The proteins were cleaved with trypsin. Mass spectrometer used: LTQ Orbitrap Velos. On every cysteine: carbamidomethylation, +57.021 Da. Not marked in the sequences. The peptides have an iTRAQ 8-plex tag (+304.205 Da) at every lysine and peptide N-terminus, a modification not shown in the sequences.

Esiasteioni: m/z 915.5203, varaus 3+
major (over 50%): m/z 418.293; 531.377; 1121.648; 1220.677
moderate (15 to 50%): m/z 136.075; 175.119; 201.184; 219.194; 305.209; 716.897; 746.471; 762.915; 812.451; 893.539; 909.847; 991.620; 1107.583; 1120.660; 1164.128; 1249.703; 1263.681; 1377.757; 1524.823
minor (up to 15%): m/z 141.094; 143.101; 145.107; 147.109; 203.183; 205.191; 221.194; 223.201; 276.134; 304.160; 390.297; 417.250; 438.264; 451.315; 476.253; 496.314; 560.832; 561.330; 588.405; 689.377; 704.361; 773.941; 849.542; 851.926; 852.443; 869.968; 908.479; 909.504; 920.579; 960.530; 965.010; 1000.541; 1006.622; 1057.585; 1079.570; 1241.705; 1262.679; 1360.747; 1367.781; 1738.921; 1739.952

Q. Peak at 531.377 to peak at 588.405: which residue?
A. The gap equals 57.028 and corresponds to glycine (G), which has a residue mass of 57.021.

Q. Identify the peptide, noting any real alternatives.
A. IIGGTFIDVFQEEAAKIER [0.99]

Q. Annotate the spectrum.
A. 175.119 [y1] | 276.134 [FQ internal] | 304.160 [y2] | 305.209 [cleaved tag] | 390.297 [a1] | 417.250 [y3] | 418.293 [b1] | 496.314 [y6++] | 531.377 [b2] | 560.832 [y7++] | 561.330 [y7++ 13C] | 588.405 [b3] | 689.377 [y9++] | 746.471 [b5] | 762.915 [y10++] | 812.451 [y11++] | 849.542 [y4] | 869.968 [y12++] | 893.539 [b6] | 909.504 [precursor-H2O+++] | 909.847 [precursor-NH3+++] | 920.579 [y5] | 991.620 [y6] | 1006.622 [b7] | 1107.583 [y17++] | 1120.660 [y7] | 1121.648 [b8] | 1164.128 [y18++] | 1249.703 [y8] | 1360.747 [y9-NH3] | 1367.781 [b10] | 1377.757 [y9] | 1524.823 [y10] | 1738.921 [y12]